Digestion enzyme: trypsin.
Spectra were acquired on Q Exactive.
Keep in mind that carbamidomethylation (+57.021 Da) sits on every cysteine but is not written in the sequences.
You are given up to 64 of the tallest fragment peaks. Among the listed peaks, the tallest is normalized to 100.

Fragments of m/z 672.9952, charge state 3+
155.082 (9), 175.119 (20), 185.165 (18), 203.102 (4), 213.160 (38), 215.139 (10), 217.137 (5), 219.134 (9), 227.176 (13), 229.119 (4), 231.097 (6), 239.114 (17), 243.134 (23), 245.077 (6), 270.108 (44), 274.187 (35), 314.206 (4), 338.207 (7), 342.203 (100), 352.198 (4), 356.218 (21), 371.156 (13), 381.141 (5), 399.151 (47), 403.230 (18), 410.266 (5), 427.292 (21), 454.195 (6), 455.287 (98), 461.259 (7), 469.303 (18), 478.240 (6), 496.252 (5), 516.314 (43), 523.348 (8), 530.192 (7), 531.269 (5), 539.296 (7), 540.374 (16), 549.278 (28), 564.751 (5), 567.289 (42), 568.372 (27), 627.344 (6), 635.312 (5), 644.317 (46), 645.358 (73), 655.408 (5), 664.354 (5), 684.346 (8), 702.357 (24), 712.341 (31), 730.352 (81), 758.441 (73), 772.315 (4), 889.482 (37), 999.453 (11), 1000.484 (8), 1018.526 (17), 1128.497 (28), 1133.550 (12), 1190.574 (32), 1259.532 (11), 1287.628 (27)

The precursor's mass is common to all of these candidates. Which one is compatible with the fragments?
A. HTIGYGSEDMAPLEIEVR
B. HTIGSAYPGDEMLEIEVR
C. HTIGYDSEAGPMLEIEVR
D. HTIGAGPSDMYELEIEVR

B fits best.

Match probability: 99%
Fragment assignments: int PG (155.08); y1 (175.12); int TI (215.14); int EV (229.12); b2 (239.11); int LE (243.13); int DE (245.08); int PGD (270.11); y2 (274.19); int LEI-H2O (338.21); int IEV (342.20); b3 (352.20); int LEI (356.22); int PGDE (399.15); y3 (403.23); b5-H2O (478.24); b5 (496.25); y4 (516.31); int PGDEM (530.19); a6 (539.30); b6-H2O (549.28); b11(2+) (564.75); b6 (567.29); y5-H2O (627.34); y11-H2O(2+) (635.31); y11(2+) (644.32); y5 (645.36); a7 (702.36); b7-H2O (712.34); b7 (730.35); y6 (758.44); y7 (889.48); b10 (999.45); y8 (1018.53); b11 (1128.50); y9 (1133.55); y10 (1190.57); b12 (1259.53); y11 (1287.63)